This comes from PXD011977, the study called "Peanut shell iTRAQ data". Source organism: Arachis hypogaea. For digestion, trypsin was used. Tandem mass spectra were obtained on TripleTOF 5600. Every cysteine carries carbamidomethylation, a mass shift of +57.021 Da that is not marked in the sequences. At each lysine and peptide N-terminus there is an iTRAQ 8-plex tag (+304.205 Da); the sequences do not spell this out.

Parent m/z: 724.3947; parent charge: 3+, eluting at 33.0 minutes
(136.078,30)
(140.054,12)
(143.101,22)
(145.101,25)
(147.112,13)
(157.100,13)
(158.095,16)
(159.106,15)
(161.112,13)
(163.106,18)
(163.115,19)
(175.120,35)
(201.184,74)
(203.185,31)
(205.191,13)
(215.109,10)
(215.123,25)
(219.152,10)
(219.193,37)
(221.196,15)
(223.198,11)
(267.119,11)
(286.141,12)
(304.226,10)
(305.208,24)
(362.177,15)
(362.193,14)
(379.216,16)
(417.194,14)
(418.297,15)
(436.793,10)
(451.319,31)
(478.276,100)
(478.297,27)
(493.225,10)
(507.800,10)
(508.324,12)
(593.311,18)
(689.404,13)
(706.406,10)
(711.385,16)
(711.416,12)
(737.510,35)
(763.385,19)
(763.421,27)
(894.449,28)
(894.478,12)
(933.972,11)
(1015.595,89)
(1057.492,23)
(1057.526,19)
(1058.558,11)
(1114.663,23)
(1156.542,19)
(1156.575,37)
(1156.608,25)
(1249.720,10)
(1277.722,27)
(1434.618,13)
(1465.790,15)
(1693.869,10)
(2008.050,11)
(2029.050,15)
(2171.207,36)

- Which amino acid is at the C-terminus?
  Arginine [R].

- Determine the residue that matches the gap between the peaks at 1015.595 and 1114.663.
  The gap equals 99.068 and corresponds to valine (V), which has a residue mass of 99.068.

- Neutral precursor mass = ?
  Neutral mass: 2170.162 Da; formula: (m/z − 1.00728) × 3.

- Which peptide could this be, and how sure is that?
  KYDVYMGIDVFGR (0.99)

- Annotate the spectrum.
  Y immonium = 136.078 | y1-NH3 = 158.095 | y1 = 175.120 | int. GID = 286.141 | y3-NH3 = 362.177 | y3 = 379.216 | y4 = 478.276 | y5 = 593.311 | b1 = 737.510 | y7 = 763.421 | y8 = 894.449 | b3 = 1015.595 | y9 = 1057.526 | b4 = 1114.663 | y10 = 1156.575 | b5 = 1277.722 | b7 = 1465.790

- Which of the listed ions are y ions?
  y1, y3, y4, y5, y7, y8, y9 and y10.